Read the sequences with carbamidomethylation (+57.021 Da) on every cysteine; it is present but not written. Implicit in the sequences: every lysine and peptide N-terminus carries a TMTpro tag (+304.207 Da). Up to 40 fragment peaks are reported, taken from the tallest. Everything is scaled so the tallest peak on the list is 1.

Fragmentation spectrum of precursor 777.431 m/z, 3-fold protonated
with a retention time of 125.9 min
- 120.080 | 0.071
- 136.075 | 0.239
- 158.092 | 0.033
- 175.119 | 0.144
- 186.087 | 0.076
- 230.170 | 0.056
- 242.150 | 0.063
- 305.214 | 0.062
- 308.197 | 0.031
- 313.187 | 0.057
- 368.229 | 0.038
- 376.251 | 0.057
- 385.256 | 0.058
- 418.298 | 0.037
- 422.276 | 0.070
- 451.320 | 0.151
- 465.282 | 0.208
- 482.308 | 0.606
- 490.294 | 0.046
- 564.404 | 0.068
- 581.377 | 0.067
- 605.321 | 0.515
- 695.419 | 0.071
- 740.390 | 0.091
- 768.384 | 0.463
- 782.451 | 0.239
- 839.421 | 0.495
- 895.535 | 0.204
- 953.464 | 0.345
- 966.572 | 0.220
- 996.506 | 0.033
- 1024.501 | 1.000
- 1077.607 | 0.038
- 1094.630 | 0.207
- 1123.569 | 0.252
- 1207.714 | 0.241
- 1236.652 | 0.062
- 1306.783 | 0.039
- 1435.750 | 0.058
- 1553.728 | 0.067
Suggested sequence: ANDYANAVLQALSNVPPLR
ID confidence: 0.99
Explained intensity: 92%
Cleavages seen: 17 of 18
Protein: Ubiquitin carboxyl-terminal hydrolase 39 (Usp39, Q3TIX9)
Organism: Mus musculus
Peaks accounted for:
- 120.080 | 0.071 [unknown]
- 136.075 | 0.239 [imm Y]
- 158.092 | 0.033 [y1-NH3]
- 175.119 | 0.144 [y1]
- 186.087 | 0.076 [int AN]
- 230.170 | 0.056 [unknown]
- 242.150 | 0.063 [int LQ]
- 305.214 | 0.062 [whole tag]
- 308.197 | 0.031 [int PPL]
- 313.187 | 0.057 [int LQA]
- 368.229 | 0.038 [y3-NH3]
- 376.251 | 0.057 [b1]
- 385.256 | 0.058 [y3]
- 418.298 | 0.037 [unknown]
- 422.276 | 0.070 [unknown]
- 451.320 | 0.151 [unknown]
- 465.282 | 0.208 [y4-NH3]
- 482.308 | 0.606 [y4]
- 490.294 | 0.046 [b2]
- 564.404 | 0.068 [unknown]
- 581.377 | 0.067 [y5]
- 605.321 | 0.515 [b3]
- 695.419 | 0.071 [y6]
- 740.390 | 0.091 [a4]
- 768.384 | 0.463 [b4]
- 782.451 | 0.239 [y7]
- 839.421 | 0.495 [b5]
- 895.535 | 0.204 [y8]
- 953.464 | 0.345 [b6]
- 966.572 | 0.220 [y9]
- 996.506 | 0.033 [a7]
- 1024.501 | 1.000 [b7]
- 1077.607 | 0.038 [y10-NH3]
- 1094.630 | 0.207 [y10]
- 1123.569 | 0.252 [b8]
- 1207.714 | 0.241 [y11]
- 1236.652 | 0.062 [b9]
- 1306.783 | 0.039 [y12]
- 1435.750 | 0.058 [b11]
- 1553.728 | 0.067 [unknown]

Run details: The material is from Mus musculus. Sample details: material: chondrocytes; extract: total protein (unenriched); fraction: 08. Peptides were generated by digestion with trypsin. What were the spectra measured on? Orbitrap Fusion Lumos.